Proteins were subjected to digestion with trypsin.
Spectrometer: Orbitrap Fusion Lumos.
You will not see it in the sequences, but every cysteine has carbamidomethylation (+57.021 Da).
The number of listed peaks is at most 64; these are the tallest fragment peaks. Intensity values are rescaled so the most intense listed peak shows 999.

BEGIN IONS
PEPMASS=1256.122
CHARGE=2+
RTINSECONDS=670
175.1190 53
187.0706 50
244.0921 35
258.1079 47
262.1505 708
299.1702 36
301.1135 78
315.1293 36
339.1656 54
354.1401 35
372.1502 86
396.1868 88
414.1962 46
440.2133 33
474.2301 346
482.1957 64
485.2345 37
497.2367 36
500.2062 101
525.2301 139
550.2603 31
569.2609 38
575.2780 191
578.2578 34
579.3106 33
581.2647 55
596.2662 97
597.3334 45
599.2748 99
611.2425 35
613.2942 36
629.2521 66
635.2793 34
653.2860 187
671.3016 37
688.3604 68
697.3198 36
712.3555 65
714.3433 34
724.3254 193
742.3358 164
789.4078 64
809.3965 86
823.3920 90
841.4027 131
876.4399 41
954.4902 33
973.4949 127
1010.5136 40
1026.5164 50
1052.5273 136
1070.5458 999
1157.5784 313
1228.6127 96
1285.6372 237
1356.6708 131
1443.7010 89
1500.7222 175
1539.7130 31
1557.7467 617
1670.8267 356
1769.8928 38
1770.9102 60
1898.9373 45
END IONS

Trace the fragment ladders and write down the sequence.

The precursor, m/z 1256.122 with charge state 2+, has neutral mass 2510.229 Da.

y series from the C-terminal end, starting value H2O + H+ (19.018):
y1 175.1190: +156.1012 = R
y2 262.1505: +87.0315 = S
y4 474.2301: +212.0796 = maybe D + P; order not shown
y5 575.2780: +101.0479 = T
y6 688.3604: +113.0824 = L/I
y7 789.4078: +101.0474 = T
y8 876.4399: +87.0321 = S
y9 973.4949: +97.0550 = P
y10 1070.5458: +97.0509 = P
y11 1157.5784: +87.0326 = S
y12 1228.6127: +71.0343 = A
y13 1285.6372: +57.0245 = G
y14 1356.6708: +71.0336 = A
y15 1443.7010: +87.0302 = S
y16 1500.7222: +57.0212 = G
y17 1557.7467: +57.0245 = G
y18 1670.8267: +113.0800 = L/I
y19 1769.8928: +99.0661 = V
Delta mass, final y ion to intact peptide (MH+): 741.34 = a gap, left open

b ladder (N-terminus first), start = proton (1.007):
b ion 414.1962: +413.1889 = a gap, left open
b ion 671.3016: +257.1054 = maybe A + W, or E + Q; order not shown
b ion 742.3358: +71.0342 = A
b ion 841.4027: +99.0669 = V
b ion 954.4902: +113.0875 = L/I

Result: <413.1889><257.1054>AVLGGSAGASPPSTLT<212.0796>SR, incomplete where a mass is shown. L is written for L/I.

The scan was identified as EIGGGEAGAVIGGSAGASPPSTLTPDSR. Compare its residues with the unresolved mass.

Gap 413.1889 -> EIGGG (413.191)
Gap 257.1054 -> EAG (257.101)
Gap 212.0796 -> PD (212.080)
Calculated mass 2510.225 Da; observed 2510.229 Da.

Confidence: 99%
Fragment matches: y1 = 175.1190, int(GE) = 187.0706, int(GGE) = 244.0921, int(GEA) = 258.1079, y2 = 262.1505, int(AGAV) = 299.1702, int(GGGE) = 301.1135, int(GGEA) = 315.1293, b4-18 = 339.1656, b5-18 = 396.1868, b5 = 414.1962, y4 = 474.2301, b6-18 = 525.2301, y5 = 575.2780, b7-18 = 596.2662, b8-18 = 653.2860, b8 = 671.3016, y6 = 688.3604, a9 = 714.3433, b9-18 = 724.3254, b9 = 742.3358, y7 = 789.4078, b10-18 = 823.3920, b10 = 841.4027, y8 = 876.4399, b11 = 954.4902, y9 = 973.4949, y10-18 = 1052.5273, y10 = 1070.5458, y11 = 1157.5784, y12 = 1228.6127, y13 = 1285.6372, y14 = 1356.6708, y15 = 1443.7010, y16 = 1500.7222, y17 = 1557.7467, y18 = 1670.8267, y19 = 1769.8928, y19 isotope = 1770.9102